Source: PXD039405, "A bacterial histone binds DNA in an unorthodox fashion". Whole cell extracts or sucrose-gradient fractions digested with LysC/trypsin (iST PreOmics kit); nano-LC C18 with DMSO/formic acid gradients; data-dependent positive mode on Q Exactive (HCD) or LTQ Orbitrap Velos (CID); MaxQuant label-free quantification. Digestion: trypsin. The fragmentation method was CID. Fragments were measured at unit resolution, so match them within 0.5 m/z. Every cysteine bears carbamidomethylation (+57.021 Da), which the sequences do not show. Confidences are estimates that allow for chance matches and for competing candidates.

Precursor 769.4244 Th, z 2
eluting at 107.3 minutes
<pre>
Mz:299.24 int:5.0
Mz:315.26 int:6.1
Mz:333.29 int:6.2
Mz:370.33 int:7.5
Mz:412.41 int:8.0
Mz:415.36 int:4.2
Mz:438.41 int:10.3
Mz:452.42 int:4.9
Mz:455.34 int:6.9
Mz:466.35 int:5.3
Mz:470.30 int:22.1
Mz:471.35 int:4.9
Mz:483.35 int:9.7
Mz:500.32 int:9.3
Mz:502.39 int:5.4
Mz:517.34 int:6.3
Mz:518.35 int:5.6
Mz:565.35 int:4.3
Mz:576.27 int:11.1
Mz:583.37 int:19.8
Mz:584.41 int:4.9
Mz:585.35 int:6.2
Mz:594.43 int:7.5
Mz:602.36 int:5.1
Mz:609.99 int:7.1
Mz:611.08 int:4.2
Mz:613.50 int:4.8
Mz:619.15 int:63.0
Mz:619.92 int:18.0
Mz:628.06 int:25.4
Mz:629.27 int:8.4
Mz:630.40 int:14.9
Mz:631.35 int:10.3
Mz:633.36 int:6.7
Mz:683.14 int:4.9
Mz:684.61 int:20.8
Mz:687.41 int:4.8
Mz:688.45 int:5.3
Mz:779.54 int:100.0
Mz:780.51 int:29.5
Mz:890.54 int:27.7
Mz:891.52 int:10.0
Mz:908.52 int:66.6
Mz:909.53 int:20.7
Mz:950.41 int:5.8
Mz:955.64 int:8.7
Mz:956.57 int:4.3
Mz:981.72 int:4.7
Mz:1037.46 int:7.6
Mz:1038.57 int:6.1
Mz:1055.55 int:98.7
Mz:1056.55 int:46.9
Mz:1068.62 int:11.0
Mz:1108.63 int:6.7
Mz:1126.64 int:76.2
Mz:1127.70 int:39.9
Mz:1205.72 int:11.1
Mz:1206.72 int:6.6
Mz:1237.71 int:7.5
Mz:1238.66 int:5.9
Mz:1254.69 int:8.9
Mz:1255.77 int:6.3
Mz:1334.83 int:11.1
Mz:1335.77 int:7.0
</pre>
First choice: LGIQAFEPVLHEGK (0.99)
Mods: none
Chemical formula: C71H112N18O20
Theoretical neutral mass: 1536.8300 Da
Error: +2.7 ppm
Bonds covered: 10 of 13
Organism: Bdellovibrio bacteriovorus
Order taken from the database: L1-G2, P8-V9, G13-K14
Assigned peaks:
<pre>
Mz:299.24 int:5.0 ion:?
Mz:315.26 int:6.1 ion:y3-H2O
Mz:333.29 int:6.2 ion:y3
Mz:370.33 int:7.5 ion:?
Mz:412.41 int:8.0 ion:b4
Mz:415.36 int:4.2 ion:?
Mz:438.41 int:10.3 ion:?
Mz:452.42 int:4.9 ion:?
Mz:455.34 int:6.9 ion:a5
Mz:466.35 int:5.3 ion:b5-NH3
Mz:470.30 int:22.1 ion:y4
Mz:471.35 int:4.9 ion:y4 isotope
Mz:483.35 int:9.7 ion:b5
Mz:500.32 int:9.3 ion:?
Mz:502.39 int:5.4 ion:?
Mz:517.34 int:6.3 ion:?
Mz:518.35 int:5.6 ion:?
Mz:565.35 int:4.3 ion:y5-H2O
Mz:576.27 int:11.1 ion:?
Mz:583.37 int:19.8 ion:y5
Mz:584.41 int:4.9 ion:y5 isotope
Mz:585.35 int:6.2 ion:?
Mz:594.43 int:7.5 ion:?
Mz:602.36 int:5.1 ion:a6
Mz:609.99 int:7.1 ion:?
Mz:611.08 int:4.2 ion:?
Mz:613.50 int:4.8 ion:b6-NH3
Mz:619.15 int:63.0 ion:?
Mz:619.92 int:18.0 ion:?
Mz:628.06 int:25.4 ion:y11 2+
Mz:629.27 int:8.4 ion:?
Mz:630.40 int:14.9 ion:b6
Mz:631.35 int:10.3 ion:?
Mz:633.36 int:6.7 ion:?
Mz:683.14 int:4.9 ion:?
Mz:684.61 int:20.8 ion:y12 2+
Mz:687.41 int:4.8 ion:?
Mz:688.45 int:5.3 ion:?
Mz:779.54 int:100.0 ion:y7
Mz:780.51 int:29.5 ion:y7 isotope
Mz:890.54 int:27.7 ion:y8-H2O
Mz:891.52 int:10.0 ion:?
Mz:908.52 int:66.6 ion:y8
Mz:909.53 int:20.7 ion:y8 isotope
Mz:950.41 int:5.8 ion:?
Mz:955.64 int:8.7 ion:b9
Mz:956.57 int:4.3 ion:b9 isotope
Mz:981.72 int:4.7 ion:?
Mz:1037.46 int:7.6 ion:?
Mz:1038.57 int:6.1 ion:?
Mz:1055.55 int:98.7 ion:y9
Mz:1056.55 int:46.9 ion:y9 isotope
Mz:1068.62 int:11.0 ion:b10
Mz:1108.63 int:6.7 ion:y10-H2O
Mz:1126.64 int:76.2 ion:y10
Mz:1127.70 int:39.9 ion:y10 isotope
Mz:1205.72 int:11.1 ion:b11
Mz:1206.72 int:6.6 ion:b11 isotope
Mz:1237.71 int:7.5 ion:y11-NH3
Mz:1238.66 int:5.9 ion:y11-NH3 isotope
Mz:1254.69 int:8.9 ion:y11
Mz:1255.77 int:6.3 ion:y11 isotope
Mz:1334.83 int:11.1 ion:b12
Mz:1335.77 int:7.0 ion:b12 isotope
</pre>